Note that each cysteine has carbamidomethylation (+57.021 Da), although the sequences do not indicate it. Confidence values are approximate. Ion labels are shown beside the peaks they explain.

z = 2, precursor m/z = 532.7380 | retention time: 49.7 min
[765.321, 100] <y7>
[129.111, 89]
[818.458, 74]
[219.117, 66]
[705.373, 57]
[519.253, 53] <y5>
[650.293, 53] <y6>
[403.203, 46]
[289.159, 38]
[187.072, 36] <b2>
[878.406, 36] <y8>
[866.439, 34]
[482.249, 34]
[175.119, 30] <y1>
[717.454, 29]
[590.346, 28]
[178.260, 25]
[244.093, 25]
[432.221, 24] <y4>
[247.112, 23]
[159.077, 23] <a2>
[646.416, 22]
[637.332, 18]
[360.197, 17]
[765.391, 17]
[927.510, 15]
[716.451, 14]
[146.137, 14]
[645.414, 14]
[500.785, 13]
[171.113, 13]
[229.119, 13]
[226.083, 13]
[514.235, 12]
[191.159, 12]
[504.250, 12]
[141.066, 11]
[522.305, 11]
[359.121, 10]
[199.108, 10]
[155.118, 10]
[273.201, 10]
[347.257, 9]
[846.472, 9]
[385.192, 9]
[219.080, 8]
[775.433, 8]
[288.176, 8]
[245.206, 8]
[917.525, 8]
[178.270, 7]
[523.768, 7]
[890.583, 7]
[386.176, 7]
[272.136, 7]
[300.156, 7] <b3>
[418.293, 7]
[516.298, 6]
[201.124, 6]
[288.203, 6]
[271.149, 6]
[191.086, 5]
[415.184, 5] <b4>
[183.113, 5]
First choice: GEIDMSGAER
Assignment confidence: very strong, 99%
Also possible: none in contention
Modifications: none; Formula: C41H69N13O18S; Calculated mass: 1063.4604 Da; Precursor mass error: +1.0 ppm; Share of listed intensity explained: 27%; Bonds covered: 6 of 9; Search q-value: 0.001; Protein match: Probable molecular chaperone protein, DnaJ family (RHE_PB00097, Q2K225); Measured neutral mass: 1063.461 Da; Order not shown by the fragments: G1-E2, G7-E9

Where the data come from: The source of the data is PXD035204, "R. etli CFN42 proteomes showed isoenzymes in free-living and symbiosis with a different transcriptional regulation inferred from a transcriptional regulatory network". The sample was obtained from Rhizobium etli CFN 42. Conditions of this sample: strain: CFN42; material: free-living cells; setting: free-living culture; time: 6 h growth; medium: minimal medium with ammonium chloride and succinate. Protein digestion was performed with trypsin. The spectra come from LTQ, and fragmentation was by HCD.